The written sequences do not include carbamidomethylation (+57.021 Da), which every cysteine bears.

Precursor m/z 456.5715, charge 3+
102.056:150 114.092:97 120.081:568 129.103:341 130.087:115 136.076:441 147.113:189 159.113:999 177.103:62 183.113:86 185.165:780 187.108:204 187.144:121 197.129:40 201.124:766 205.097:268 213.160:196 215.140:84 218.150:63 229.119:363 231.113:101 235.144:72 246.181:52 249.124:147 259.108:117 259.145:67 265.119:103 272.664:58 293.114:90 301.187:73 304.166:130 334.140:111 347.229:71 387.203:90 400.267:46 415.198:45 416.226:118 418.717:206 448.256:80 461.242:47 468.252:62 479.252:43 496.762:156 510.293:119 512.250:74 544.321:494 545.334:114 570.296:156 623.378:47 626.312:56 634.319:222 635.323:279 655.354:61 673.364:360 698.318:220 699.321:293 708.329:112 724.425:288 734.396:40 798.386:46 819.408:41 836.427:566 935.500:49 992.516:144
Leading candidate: VEFGVYESGPRK, 99%
Chemical formula: C62H94N16O19 | Precursor error: +3.3 ppm | Share of listed intensity explained: 52% | Source protein: Phosphoinositide 3-kinase adapter protein 1 (PIK3AP1, Q6ZUJ8) | Organism: Homo sapiens | Precursor neutral mass: 1366.693 Da
Fragment ions: imm(E) = 102.056, imm(F) = 120.081, y1-H2O = 129.103, y1-NH3 = 130.087, imm(Y) = 136.076, y1 = 147.113, int FG-CO = 177.103, a2 = 201.124, int FG = 205.097, b2 = 229.119, int YE-CO = 265.119, y5²⁺ = 272.664, int YE = 293.114, int FGV = 304.166, int EFG = 334.140, y3 = 400.267, b4-H2O = 415.198, y7²⁺ = 418.717, y8²⁺ = 468.252, y9²⁺ = 496.762, y5 = 544.321, y10²⁺ = 570.296, y6-H2O = 655.354, y6 = 673.364, y7-NH3 = 819.408, y7 = 836.427, y8 = 935.500, y9 = 992.516

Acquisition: Sample origin: Homo sapiens. Recorded for this sample: method: Q Exactive, LC-MS/MS. Peptides were produced with trypsin as the protease. Fragmentation was carried out by HCD.